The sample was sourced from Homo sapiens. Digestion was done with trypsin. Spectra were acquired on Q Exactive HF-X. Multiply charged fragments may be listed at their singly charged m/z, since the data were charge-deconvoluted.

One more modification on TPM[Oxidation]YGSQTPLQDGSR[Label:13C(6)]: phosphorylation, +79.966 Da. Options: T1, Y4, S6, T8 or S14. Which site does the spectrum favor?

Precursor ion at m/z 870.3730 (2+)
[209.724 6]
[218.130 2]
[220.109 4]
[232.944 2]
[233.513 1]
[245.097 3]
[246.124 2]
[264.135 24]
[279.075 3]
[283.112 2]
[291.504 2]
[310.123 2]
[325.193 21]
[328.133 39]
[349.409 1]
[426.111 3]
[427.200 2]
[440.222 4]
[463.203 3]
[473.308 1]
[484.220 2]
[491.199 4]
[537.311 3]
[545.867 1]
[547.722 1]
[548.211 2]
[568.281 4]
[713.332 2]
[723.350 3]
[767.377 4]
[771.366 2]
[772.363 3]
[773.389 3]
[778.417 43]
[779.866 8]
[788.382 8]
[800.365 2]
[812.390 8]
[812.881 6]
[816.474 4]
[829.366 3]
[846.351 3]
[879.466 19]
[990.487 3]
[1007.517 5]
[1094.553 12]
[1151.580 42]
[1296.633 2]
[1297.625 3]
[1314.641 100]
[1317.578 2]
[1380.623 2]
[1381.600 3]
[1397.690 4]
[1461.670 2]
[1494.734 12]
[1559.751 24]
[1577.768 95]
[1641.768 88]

A modification at T1 accounts for b2 at 279.075, y14^2+ at 779.866 and y12 at 1314.641, whereas one at Y4 does not. Modification at T1 explains y10 at 1094.553, y11 at 1151.580 and y12 at 1314.641; modification at S6 does not. Ion evidence (y8 at 879.466, y11 at 1151.580 and y12 at 1314.641) fits T1, not T8. T1 bears the modification, and the peptide is T[Phospho]PM[Oxidation]YGSQTPLQDGSR[Label:13C(6)].

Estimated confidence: very strong, 99%
Assigned peaks: int(PM[Oxidation]) = 245.097, b2 = 279.075, y3 = 325.193, b3-98 = 328.133, b3 = 426.111, y4 = 440.222, b4-98 = 491.199, b5-98 = 548.211, y5 = 568.281, y7 = 778.417, y14^2+ = 779.866, y8 = 879.466, y9-17 = 990.487, y9 = 1007.517, y10 = 1094.553, y11 = 1151.580, y12-18 = 1296.633, y12-17 = 1297.625, y12 = 1314.641, b12-98 = 1317.578, y13 = 1461.670, y14-64 = 1494.734